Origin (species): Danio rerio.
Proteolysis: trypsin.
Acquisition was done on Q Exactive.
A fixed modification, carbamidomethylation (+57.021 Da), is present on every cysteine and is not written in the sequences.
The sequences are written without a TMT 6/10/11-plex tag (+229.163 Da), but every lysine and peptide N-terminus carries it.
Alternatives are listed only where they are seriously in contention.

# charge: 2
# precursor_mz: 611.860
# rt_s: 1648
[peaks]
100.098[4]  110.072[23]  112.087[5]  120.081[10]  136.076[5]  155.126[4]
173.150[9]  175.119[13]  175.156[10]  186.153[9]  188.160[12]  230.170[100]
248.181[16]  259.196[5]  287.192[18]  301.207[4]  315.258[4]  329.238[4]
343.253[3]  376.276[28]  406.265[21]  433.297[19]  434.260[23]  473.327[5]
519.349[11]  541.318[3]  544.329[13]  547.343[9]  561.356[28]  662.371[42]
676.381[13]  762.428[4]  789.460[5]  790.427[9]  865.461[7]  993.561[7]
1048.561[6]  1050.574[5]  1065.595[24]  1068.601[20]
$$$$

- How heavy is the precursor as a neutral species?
  Mass (neutral) 1221.705 Da, computed as (m/z − 1.00728) × 2.

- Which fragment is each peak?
  y1 at 376.276; y2 at 433.297; y3 at 561.356; y4 at 676.381; y5 at 789.460; b1 at 287.192; b2 at 434.260; b3 at 547.343; b4 at 662.371; b5 at 790.427; y3-NH3 at 544.329; a1 at 259.196; a2 at 406.265; a3 at 519.349; Imm-F at 120.081; intact tag at 230.170

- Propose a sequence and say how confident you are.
  1) GFLDQGK, 99%